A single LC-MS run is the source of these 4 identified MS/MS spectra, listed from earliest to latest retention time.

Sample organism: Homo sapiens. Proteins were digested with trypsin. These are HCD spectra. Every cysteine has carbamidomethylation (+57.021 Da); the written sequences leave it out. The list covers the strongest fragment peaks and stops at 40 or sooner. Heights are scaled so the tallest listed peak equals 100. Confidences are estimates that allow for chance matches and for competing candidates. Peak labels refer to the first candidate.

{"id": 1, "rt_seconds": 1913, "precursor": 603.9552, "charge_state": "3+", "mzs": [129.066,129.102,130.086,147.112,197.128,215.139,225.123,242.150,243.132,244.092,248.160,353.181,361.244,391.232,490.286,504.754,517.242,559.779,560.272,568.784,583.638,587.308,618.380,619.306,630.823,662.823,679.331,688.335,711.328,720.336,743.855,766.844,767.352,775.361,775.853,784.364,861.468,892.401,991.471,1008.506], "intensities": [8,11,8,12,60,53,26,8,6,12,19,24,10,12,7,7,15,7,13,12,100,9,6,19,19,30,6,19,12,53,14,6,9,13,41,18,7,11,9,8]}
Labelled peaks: 147.11 y1, 248.16 y2, 361.24 y3, 490.29 y4, 618.38 y5, 861.47 y7, 1008.51 y8, 504.75 y8(2+), 568.78 y9(2+), 619.31 y10(2+), 662.82 y11(2+), 720.34 y12(2+), 784.36 y13(2+), 243.13 b2, 129.10 y1-H2O, 130.09 y1-NH3, 991.47 y8-NH3, 559.78 y9-H2O(2+), 560.27 y9-NH3(2+), 587.31 y10-CH4SO(2+), 630.82 y11-CH4SO(2+), 688.34 y12-CH4SO(2+), 711.33 y12-H2O(2+), 775.36 y13-H2O(2+), 775.85 y13-NH3(2+), 225.12 b2-H2O, 353.18 b3-H2O, 215.14 a2, 242.15 int LQ, 244.09 int QD
Proposed peptide: ELQDSTQM(ox)NEKELTK
Confidence in the match: secure, 99%
Calculated monoisotopic mass: 1808.8462 Da; Share of listed intensity explained: 67%; Protein match: Cullin-2 (CUL2, Q13617); Neutral mass: 1808.844 Da; Stretches of unproven order: E1-L2, N9-E10

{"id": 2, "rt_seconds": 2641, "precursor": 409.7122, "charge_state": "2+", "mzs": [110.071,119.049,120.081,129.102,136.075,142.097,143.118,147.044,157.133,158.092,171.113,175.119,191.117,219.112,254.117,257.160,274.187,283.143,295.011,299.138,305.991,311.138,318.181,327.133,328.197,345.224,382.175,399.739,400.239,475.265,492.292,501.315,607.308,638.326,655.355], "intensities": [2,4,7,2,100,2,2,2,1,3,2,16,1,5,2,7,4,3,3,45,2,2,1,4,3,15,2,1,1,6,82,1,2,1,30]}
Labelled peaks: 175.12 y1, 274.19 y2, 345.22 y3, 492.29 y4, 655.36 y5, 327.13 b2, 158.09 y1-NH3, 257.16 y2-NH3, 328.20 y3-NH3, 475.27 y4-NH3, 638.33 y5-NH3, 299.14 a2, 143.12 int AV-CO, 171.11 int AV, 191.12 int FA-CO, 219.11 int FA, 283.14 int YF-CO, 311.14 int YF, 318.18 int FAV, 382.18 int YFA, 120.08 imm F, 136.08 imm Y
Proposed peptide: YYFAVR
Confidence in the match: secure, 99%
Calculated monoisotopic mass: 817.4123 Da; Share of listed intensity explained: 93%; Protein match: Activating transcription factor 7-interacting protein 1 (ATF7IP, Q6VMQ6); Neutral mass: 817.410 Da; Stretches of unproven order: none

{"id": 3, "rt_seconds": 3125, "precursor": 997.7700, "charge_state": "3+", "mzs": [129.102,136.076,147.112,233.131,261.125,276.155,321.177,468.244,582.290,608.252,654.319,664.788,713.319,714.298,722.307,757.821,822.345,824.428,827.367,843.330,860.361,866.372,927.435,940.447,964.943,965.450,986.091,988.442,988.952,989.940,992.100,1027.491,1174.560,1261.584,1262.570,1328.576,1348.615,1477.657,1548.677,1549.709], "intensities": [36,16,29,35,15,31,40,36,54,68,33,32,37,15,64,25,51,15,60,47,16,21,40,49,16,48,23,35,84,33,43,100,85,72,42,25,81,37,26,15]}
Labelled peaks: 147.11 y1, 321.18 y3, 468.24 y4, 582.29 y5, 713.32 y6, 827.37 y7, 940.45 y8, 1027.49 y9, 1174.56 y10, 1261.58 y11, 1348.62 y12, 1477.66 y13, 1548.68 y14, 261.13 b2, 714.30 b6, 843.33 b7, 608.25 b10(2+), 1328.58 b11, 664.79 b11(2+), 722.31 b12(2+), 757.82 b13(2+), 822.35 b14(2+), 129.10 y1-H2O, 233.13 a2, 992.10 p-NH3(3+)
Proposed peptide: M(ox)INHDSEKEDIDAESSFSLNMNFSSK
Confidence in the match: secure, 99%
Calculated monoisotopic mass: 2990.2910 Da; Share of listed intensity explained: 71%; Protein match: Cullin-2 (CUL2, Q13617); Neutral mass: 2990.288 Da; Stretches of unproven order: M1-I2, N3-S6, K8-D10

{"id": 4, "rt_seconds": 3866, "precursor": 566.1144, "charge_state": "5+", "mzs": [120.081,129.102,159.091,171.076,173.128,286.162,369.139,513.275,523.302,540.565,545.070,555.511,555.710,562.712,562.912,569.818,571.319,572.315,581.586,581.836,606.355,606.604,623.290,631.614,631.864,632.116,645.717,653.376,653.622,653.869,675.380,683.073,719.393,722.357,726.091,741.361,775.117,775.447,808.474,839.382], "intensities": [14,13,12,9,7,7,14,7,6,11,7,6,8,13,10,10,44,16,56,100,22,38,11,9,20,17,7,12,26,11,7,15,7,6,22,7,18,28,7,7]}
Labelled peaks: 741.36 y6, 513.28 y8(2+), 569.82 y9(2+), 719.39 y12(2+), 683.07 y17(3+), 726.09 y18(3+), 775.12 y19(3+), 562.71 p-NH3(5+), 120.08 imm F, 562.91 p-NH3(5+)+i, 775.45 y19(3+)+i
Proposed peptide: ESSTVFELKRIVEGILKRPPDEQR
Confidence in the match: probable, 90%
Calculated monoisotopic mass: 2825.5399 Da; Share of listed intensity explained: 22%; Protein match: Elongin-B (ELOB, Q15370); Neutral mass: 2825.536 Da; Stretches of unproven order: E1-V5, L8-V12, E13-I15, K17-R18, P19-R24